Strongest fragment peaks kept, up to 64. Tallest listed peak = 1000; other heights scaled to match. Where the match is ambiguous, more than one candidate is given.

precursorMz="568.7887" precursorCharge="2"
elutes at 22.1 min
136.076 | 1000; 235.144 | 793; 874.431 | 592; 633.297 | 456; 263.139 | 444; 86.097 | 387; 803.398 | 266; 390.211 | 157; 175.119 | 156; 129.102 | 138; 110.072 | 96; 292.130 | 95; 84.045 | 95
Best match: VYAGLGADGSAR
Match probability: 90%
Runners-up: none in contention
Chemical formula: C48H77N15O17
Intensity explained: 93%
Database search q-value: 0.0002
Neutral mass: 1135.563 Da
Peak labels:
136.076 | 1000 [imm Y]; 235.144 | 793 [a2]; 874.431 | 592 [y10]; 633.297 | 456 [y7]; 263.139 | 444 [b2]; 86.097 | 387 [imm L/I]; 803.398 | 266 [y9]; 390.211 | 157 [y4]; 175.119 | 156 [y1]; 129.102 | 138 [unassigned]; 110.072 | 96 [unassigned]; 292.130 | 95 [int(YAG)]; 84.045 | 95 [unassigned]

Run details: The biological material was derived from Microbacterium sp. Sample conditions: strain: HG3. Enzyme: trypsin. Measured on Q Exactive HF.